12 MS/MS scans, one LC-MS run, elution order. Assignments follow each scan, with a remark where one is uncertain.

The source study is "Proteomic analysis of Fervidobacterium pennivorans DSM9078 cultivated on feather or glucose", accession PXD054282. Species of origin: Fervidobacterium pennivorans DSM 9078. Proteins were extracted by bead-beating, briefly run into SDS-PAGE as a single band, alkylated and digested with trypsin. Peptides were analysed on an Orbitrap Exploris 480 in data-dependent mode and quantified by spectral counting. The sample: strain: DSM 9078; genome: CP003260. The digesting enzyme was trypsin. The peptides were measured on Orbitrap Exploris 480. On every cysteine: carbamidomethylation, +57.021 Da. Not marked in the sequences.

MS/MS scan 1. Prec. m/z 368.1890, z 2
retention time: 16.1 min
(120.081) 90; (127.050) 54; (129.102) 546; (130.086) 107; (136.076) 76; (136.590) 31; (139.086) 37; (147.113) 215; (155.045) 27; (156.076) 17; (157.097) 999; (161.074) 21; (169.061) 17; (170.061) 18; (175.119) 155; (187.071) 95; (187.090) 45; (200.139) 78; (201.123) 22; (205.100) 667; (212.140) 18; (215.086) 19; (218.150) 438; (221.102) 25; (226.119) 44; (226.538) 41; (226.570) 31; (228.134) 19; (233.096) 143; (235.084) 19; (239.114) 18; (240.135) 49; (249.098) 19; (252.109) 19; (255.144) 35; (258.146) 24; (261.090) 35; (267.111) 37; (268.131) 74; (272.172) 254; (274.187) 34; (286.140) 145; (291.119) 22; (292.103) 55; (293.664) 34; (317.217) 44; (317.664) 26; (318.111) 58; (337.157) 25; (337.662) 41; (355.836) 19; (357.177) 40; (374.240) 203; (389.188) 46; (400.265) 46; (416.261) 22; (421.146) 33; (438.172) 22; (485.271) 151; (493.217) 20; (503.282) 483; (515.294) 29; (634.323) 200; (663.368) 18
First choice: TMEGVAK, probability 0.95
Elemental formula: C30H54N8O11S
Mass error: +0.2 ppm
Peaks accounted for: 129.102 y1-H2O+; 130.086 y1-NH3+; 147.113 y1+; 157.097 internal GV; 169.061 internal EG-H2O; 187.071 internal EG; 200.139 y2-H2O+; 201.123 y2-NH3+; 205.100 a2+; 215.086 b2-H2O+; 218.150 y2+; 228.134 internal GVA; 233.096 b2+; 261.090 internal ME; 268.131 internal EGV-H2O; 286.140 internal EGV; 317.217 y3+; 317.664 y6++; 318.111 internal MEG; 357.177 internal EGVA; 374.240 y4+; 485.271 y5-H2O+; 503.282 y5+; 634.323 y6+

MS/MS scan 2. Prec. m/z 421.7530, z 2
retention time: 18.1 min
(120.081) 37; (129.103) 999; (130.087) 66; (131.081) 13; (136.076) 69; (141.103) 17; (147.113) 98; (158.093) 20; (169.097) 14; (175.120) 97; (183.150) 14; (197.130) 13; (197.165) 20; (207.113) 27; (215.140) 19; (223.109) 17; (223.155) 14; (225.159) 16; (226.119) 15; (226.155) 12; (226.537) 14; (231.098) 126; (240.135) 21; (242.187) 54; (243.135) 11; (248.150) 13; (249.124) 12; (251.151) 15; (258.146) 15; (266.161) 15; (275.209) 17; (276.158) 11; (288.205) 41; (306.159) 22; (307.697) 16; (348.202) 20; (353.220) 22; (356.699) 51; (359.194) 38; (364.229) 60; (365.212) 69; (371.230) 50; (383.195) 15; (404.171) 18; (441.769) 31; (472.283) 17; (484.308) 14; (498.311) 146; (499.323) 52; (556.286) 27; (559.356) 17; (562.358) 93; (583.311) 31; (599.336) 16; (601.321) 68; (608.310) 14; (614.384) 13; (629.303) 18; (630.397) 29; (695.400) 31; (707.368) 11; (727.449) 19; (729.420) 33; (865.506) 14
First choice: IKEVEPK, probability 0.80; something unlisted, probability 0.20
Peaks accounted for: 129.103 y1-H2O+; 130.087 y1-NH3+; 147.113 y1+; 225.159 b2-NH3+; 226.155 y2-H2O+; 242.187 b2+; 353.220 b3-H2O+; 356.699 y6-NH3++; 365.212 y6++; 371.230 b3+; 472.283 y4+; 583.311 y5-H2O+; 599.336 b5+; 601.321 y5+; 729.420 y6+

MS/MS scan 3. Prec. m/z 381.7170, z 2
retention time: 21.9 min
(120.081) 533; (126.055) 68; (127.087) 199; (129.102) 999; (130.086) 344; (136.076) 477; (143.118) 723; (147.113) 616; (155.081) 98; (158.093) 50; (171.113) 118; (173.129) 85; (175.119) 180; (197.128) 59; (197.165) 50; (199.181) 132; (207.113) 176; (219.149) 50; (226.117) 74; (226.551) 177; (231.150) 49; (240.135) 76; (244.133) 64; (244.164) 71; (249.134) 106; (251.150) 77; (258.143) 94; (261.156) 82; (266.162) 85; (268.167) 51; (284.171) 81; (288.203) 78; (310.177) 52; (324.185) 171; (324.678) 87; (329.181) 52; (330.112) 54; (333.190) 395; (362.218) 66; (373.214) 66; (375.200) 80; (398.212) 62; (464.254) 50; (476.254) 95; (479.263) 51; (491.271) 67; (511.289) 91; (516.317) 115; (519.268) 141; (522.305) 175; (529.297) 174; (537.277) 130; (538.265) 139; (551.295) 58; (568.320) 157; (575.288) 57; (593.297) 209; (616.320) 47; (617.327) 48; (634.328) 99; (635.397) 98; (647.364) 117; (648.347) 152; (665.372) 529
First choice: PGFRASK, probability 0.85; something unlisted, probability 0.15
Elemental formula: C34H55N11O9
Mass error: +1.3 ppm
Peaks accounted for: 120.081 imm(F); 127.087 a2+; 129.102 y1-H2O+; 130.086 y1-NH3+; 147.113 y1+; 155.081 b2+; 324.185 y6-H2O++; 324.678 y6-NH3++; 333.190 y6++; 616.320 b6+; 647.364 y6-H2O+; 648.347 y6-NH3+; 665.372 y6+

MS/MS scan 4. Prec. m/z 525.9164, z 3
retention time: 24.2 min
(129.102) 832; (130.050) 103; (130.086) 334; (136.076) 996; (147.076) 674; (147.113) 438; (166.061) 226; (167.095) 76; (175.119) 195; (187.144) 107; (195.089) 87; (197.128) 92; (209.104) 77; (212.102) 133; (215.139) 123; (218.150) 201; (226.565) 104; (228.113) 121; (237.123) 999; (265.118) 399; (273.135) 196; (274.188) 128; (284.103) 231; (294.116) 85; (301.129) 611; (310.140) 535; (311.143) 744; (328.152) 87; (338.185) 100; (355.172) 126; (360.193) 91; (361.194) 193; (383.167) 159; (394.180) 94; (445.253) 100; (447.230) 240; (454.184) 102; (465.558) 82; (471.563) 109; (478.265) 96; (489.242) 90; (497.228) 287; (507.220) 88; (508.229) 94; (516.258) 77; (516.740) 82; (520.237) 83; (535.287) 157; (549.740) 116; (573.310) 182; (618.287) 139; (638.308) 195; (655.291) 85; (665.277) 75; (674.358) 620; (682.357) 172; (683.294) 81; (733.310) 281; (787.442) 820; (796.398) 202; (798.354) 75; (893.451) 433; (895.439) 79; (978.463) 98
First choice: not identified

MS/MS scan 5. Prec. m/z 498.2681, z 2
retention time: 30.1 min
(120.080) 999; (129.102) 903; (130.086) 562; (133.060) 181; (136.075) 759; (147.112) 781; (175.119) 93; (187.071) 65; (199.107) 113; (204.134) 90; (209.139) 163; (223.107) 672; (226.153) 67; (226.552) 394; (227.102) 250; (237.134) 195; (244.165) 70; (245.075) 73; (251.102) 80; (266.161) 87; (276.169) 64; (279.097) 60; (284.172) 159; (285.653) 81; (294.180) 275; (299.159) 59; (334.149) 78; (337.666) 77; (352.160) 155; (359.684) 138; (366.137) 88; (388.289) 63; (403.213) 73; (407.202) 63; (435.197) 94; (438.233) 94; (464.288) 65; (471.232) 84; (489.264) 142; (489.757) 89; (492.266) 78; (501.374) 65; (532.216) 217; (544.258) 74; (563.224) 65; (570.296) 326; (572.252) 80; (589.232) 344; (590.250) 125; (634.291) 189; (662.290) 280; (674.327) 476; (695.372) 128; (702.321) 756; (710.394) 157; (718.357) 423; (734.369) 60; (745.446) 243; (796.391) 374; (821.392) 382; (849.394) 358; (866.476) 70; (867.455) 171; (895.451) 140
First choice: EGVFRYPK, probability 0.80; something unlisted, probability 0.20
Peaks accounted for: 120.080 imm(F); 129.102 y1-H2O+; 130.086 y1-NH3+; 136.075 imm(Y); 147.112 y1+; 187.071 b2+; 226.153 y2-H2O+; 244.165 y2+; 489.264 precursor-H2O++; 489.757 precursor-NH3++; 710.394 y5+; 734.369 b6-H2O+; 866.476 y7+
Probably mixed in: HVDFYIPEAHHK [z=3] - 237.134 b2+; 284.172 y2+; 352.160 b3+; 492.266 y4+; 662.290 b5+; 718.357 y6+

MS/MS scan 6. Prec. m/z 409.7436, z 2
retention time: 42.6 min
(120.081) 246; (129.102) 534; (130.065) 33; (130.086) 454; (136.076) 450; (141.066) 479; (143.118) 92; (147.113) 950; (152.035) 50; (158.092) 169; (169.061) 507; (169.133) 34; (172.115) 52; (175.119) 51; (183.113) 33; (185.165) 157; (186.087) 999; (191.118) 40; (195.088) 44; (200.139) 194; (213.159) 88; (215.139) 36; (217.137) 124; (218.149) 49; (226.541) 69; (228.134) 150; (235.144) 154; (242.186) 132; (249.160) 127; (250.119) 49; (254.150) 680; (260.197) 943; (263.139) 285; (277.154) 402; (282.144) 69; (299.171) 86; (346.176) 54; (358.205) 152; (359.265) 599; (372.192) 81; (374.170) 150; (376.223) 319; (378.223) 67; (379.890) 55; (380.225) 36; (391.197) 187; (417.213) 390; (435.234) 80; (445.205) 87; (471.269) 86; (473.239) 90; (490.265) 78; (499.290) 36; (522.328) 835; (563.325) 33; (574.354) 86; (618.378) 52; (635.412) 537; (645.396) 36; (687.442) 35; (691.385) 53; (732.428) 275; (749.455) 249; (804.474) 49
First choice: MIINSLK, probability 0.65; something unlisted, probability 0.35
Peaks accounted for: 129.102 y1-H2O+; 130.086 y1-NH3+; 147.113 y1+; 217.137 a2+; 242.186 y2-H2O+; 260.197 y2+; 574.354 y5+; 687.442 y6+

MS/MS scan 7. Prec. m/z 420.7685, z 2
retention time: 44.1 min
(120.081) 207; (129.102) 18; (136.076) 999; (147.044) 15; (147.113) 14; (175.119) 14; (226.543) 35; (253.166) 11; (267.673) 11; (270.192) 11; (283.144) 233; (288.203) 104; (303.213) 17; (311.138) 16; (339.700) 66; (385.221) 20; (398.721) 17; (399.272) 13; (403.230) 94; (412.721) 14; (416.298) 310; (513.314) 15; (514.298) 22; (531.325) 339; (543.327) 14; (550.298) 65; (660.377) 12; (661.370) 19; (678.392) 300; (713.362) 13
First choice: LPVKDLR, probability 0.80; something unlisted, probability 0.20
Peaks accounted for: 175.119 y1+; 270.192 y2-H2O+; 288.203 y2+; 385.221 y3-H2O+; 403.230 y3+; 513.314 y4-H2O+; 514.298 y4-NH3+; 531.325 y4+

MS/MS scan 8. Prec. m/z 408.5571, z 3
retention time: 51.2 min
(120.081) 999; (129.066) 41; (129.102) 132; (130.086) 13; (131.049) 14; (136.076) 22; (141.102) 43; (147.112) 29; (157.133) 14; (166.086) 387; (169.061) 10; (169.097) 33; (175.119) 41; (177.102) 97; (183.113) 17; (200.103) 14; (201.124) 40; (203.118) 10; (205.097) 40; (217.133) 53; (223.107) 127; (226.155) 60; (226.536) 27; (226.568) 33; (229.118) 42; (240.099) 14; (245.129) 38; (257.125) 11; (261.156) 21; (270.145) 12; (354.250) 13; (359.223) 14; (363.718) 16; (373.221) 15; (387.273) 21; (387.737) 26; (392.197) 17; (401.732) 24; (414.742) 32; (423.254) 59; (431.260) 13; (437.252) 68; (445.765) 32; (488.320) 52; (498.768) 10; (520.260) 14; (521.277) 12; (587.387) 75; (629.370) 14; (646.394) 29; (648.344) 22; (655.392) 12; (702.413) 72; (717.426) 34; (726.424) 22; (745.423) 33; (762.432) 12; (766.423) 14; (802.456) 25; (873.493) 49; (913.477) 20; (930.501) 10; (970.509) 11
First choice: no peptide assigned

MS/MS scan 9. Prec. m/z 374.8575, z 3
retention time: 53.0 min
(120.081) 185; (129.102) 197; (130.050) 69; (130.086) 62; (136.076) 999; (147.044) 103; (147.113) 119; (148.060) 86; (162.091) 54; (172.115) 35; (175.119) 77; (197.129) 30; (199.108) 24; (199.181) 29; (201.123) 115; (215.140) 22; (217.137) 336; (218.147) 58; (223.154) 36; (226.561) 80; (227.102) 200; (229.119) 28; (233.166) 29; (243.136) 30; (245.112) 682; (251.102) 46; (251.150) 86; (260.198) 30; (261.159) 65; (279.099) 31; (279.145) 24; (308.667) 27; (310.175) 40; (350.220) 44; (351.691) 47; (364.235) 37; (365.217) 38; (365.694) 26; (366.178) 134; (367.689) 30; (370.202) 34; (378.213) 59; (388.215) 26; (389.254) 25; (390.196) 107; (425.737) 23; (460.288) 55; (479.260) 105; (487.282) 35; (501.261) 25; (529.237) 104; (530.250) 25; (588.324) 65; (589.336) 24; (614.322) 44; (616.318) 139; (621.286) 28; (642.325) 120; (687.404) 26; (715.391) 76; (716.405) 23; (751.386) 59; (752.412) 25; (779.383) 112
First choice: no peptide assigned

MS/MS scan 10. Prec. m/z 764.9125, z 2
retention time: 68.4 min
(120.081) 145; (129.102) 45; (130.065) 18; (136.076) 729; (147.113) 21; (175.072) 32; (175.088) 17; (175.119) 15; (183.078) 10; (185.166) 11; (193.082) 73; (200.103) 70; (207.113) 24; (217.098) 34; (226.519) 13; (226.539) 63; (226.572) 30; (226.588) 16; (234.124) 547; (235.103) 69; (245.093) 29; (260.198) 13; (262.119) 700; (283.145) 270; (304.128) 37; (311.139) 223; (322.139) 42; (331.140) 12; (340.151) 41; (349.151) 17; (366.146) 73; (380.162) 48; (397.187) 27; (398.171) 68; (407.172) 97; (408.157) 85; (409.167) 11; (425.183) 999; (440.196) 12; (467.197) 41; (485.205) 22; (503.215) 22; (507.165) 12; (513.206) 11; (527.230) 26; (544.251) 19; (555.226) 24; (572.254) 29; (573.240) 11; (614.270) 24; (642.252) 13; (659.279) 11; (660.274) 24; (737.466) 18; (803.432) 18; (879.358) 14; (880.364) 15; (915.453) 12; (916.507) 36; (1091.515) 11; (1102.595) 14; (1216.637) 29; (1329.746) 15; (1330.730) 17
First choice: AQINWLEKELER, probability 0.40; something unlisted, probability 0.60
Peaks accounted for: 175.119 y1+; 183.078 b2-NH3+; 200.103 b2+; 803.432 y6+; 916.507 y7+; 1102.595 y8+; 1216.637 y9+

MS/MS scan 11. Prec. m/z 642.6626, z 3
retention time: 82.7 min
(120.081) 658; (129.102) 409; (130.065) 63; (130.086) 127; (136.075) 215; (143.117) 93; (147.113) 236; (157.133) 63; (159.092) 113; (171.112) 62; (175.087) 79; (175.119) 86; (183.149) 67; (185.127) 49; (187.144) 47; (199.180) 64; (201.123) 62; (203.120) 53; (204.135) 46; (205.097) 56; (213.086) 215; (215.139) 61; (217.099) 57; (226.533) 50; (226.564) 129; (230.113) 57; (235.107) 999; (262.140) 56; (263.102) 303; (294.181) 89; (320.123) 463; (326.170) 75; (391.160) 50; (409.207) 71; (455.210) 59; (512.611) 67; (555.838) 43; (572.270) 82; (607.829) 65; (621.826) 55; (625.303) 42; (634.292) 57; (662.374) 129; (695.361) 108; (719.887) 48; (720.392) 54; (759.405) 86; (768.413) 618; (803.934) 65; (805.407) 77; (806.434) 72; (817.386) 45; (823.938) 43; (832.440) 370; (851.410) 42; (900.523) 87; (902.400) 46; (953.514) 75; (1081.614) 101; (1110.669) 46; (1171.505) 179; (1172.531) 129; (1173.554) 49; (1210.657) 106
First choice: unknown

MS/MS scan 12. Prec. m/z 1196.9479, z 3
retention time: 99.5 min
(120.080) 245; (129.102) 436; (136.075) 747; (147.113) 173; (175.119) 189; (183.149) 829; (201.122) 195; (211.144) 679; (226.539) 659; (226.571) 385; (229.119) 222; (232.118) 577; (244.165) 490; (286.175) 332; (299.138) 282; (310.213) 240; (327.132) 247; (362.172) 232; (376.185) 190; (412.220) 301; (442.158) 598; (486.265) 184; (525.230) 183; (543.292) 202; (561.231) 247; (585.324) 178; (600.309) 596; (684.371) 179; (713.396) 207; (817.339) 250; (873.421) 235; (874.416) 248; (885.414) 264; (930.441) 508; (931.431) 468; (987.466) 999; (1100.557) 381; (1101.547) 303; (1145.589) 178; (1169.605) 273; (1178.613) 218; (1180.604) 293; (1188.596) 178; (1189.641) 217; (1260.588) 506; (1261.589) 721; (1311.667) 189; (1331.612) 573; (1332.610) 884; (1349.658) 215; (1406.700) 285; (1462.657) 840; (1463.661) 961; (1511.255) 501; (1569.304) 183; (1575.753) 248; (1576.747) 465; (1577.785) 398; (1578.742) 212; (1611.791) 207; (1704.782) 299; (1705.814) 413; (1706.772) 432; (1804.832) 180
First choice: GVPISNPIISDFDTMRPSLLYGLLDSLSYNYK, probability 0.60; something unlisted, probability 0.40
Peaks accounted for: 120.080 imm(F); 129.102 a2+; 136.075 imm(Y); 147.113 y1+; 874.416 y7+; 1178.613 b22-H2O++; 1349.658 y23++; 1511.255 y26++; 1611.791 y28++
Probably mixed in: YYDFVEIMACLGGCIGGGGQPK [z=2] - 244.165 y2+; 327.132 b2+; 442.158 b3+; 486.265 y5+; 600.309 y7+; 817.339 b6+; 873.421 y9+; 930.441 y10+; 987.466 y11+; 1331.612 y14+; 1462.657 y15+; 1704.782 y17+